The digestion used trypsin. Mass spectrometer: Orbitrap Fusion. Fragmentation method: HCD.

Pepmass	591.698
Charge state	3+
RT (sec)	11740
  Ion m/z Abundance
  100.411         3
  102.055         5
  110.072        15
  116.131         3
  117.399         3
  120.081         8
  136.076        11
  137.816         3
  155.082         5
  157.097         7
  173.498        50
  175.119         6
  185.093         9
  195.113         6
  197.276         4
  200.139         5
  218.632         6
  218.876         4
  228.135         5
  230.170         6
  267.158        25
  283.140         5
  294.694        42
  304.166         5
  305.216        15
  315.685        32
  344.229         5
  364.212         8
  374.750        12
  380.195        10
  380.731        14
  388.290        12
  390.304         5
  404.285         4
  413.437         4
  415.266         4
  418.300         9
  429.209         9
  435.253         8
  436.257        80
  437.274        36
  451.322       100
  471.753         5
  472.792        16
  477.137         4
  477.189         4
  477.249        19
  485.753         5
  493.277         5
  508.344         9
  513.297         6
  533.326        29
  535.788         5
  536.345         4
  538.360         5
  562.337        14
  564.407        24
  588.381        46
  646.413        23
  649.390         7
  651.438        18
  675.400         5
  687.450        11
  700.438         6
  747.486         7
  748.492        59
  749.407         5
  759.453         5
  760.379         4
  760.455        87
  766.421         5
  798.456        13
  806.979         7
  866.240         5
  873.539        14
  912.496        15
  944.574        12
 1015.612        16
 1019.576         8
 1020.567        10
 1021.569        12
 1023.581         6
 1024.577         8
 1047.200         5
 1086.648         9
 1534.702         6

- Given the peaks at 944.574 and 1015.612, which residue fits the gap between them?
  The gap equals 71.038 and corresponds to alanine (A), which has a residue mass of 71.037.

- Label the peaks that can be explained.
  451.322 -> y1, 588.381 -> y2, 294.694 -> y2²⁺, 687.450 -> y3, 344.229 -> y3²⁺, 415.266 -> y5²⁺, 418.300 -> b1, 533.326 -> b2, 646.413 -> b3, 760.455 -> b4, 873.539 -> b5, 944.574 -> b6, 1015.612 -> b7, 1086.648 -> b8, 390.304 -> a1, 110.072 -> imm. H, 305.216 -> tag ion

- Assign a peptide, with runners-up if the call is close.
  {"(tmtpro)-LDLNLAAAVHK(tmtpro)": "probable, 90%"}

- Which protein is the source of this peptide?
  Lysine-specific demethylase 5C (Kdm5c, P41230), residues 658 to 668.

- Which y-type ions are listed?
  y1, y2, y3 and y5.

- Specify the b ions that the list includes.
  b1, b2, b3, b4, b5, b6, b7 and b8.